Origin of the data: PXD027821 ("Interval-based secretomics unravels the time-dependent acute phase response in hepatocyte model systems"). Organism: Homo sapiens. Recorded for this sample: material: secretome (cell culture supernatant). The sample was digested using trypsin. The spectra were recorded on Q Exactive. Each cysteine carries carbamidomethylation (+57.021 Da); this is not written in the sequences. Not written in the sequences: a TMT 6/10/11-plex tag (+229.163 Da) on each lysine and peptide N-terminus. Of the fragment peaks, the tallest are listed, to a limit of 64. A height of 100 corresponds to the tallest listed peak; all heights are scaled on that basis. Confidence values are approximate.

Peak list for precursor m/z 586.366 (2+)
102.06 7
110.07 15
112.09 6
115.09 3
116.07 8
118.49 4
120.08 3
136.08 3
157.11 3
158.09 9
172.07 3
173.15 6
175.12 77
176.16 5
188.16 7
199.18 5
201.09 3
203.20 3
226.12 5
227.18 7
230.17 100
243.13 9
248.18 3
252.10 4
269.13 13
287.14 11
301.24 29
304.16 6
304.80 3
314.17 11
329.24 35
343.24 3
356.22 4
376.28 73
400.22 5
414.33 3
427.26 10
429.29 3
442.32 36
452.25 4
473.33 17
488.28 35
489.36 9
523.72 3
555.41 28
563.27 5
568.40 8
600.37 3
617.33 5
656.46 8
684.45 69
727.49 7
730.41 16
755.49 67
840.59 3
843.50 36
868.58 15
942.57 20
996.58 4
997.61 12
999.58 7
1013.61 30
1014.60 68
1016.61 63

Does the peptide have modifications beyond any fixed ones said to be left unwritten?
None to report.

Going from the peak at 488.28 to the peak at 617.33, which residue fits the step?
The separation is 129.05, consistent with glutamate (E) at residue mass 129.04.

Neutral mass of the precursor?
1170.717 Da, i.e. (m/z − 1.00728) × 2.

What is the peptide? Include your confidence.
VLLEAIER
Conf.: 99%

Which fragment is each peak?
E immonium (102.06) | R-17 immonium (112.09) | y1-18 (157.11) | y1-17 (158.09) | y1 (175.12) | int. LL-28 (199.18) | int. EA (201.09) | int. LL (227.18) | tag ion (230.17) | int. LE (243.13) | y2-17 (287.14) | a1 (301.24) | y2 (304.16) | int. LEA (314.17) | b1 (329.24) | int. LLE (356.22) | y3-17 (400.22) | a2 (414.33) | int. LLEA (427.26) | b2 (442.32) | y4 (488.28) | b3 (555.41) | y5 (617.33) | a4 (656.46) | b4 (684.45) | a5 (727.49) | y6 (730.41) | b5 (755.49) | y7 (843.50) | b6 (868.58) | b7 (997.61)